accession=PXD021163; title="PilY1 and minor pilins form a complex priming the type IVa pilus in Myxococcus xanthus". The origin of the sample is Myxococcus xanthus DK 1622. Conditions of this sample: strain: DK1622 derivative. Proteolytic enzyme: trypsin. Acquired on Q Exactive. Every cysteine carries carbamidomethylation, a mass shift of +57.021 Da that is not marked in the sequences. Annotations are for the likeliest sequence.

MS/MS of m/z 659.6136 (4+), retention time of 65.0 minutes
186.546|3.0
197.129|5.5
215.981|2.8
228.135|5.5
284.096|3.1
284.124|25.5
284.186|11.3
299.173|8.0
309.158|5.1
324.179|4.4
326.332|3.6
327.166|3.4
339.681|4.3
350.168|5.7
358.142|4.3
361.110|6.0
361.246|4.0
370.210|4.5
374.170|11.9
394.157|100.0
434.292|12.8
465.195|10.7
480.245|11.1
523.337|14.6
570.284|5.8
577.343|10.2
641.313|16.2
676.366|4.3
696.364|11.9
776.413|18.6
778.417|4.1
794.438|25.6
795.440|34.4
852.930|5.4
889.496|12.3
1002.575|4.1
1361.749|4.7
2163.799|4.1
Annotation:
m/z 361.246: y3
m/z 776.413: y7
m/z 889.496: y8
m/z 1002.575: y9
m/z 1361.749: y12
m/z 228.135: b2
m/z 299.173: b3
m/z 370.210: b4
m/z 696.364: b7
m/z 795.440: b8
m/z 778.417: b8-NH3
m/z 284.124: internal-PAD
m/z 309.158: internal-PTQ-H2O
m/z 327.166: internal-PTQ
m/z 480.245: internal-PVPAD
First choice: LNAAPTQVPVPADPVYLLDQTATIK
Match probability: 90%
Modifications: none
Chemical formula: C120H195N29O37
Calculated mass: 2634.4269 Da
Protein match: Lipoprotein (MXAN_7039, Q1CWS1)
Residues the ladder does not order: L1-N2, P5-Q7, P9-D13, P14-Y16, D19-A22, T23-K25